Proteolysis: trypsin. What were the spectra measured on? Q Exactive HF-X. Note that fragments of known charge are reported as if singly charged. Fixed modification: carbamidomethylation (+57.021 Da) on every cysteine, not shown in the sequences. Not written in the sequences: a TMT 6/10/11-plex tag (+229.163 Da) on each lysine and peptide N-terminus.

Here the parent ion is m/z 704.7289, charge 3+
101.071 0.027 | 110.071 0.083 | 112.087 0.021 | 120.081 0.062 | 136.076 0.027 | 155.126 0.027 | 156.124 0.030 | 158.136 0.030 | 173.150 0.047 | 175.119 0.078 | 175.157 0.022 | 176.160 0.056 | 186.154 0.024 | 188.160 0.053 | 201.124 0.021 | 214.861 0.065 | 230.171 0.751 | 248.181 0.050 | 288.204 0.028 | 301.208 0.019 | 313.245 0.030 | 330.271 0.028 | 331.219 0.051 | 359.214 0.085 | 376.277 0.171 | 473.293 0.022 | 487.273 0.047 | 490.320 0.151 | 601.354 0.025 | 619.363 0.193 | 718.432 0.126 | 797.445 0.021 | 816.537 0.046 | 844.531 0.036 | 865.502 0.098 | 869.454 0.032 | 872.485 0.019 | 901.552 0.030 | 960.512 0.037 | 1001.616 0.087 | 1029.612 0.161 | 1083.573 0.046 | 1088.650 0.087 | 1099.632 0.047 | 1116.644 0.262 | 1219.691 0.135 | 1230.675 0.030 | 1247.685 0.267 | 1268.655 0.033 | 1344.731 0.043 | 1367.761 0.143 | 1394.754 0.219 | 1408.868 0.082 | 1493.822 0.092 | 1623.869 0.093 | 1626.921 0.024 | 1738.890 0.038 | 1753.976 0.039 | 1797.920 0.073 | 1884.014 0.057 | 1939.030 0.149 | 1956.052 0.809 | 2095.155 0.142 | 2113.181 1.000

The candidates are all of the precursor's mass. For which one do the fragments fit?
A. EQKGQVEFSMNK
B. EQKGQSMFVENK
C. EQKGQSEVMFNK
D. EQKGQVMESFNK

B fits best.

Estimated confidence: confident
Interpreted peaks:
101.071,Imm-Q
120.081,Imm-F
230.171,whole tag
331.219,a1
359.214,b1
376.277,y1
473.293,y2-NH3
487.273,b2
490.320,y2
601.354,y3-H2O
619.363,y3
718.432,y4
816.537,a3
844.531,b3
865.502,y5
901.552,b4
1001.616,a5
1029.612,b5
1083.573,y7
1088.650,a6
1116.644,b6
1219.691,a7
1247.685,b7
1268.655,y9
1394.754,b8
1493.822,b9
1753.976,y11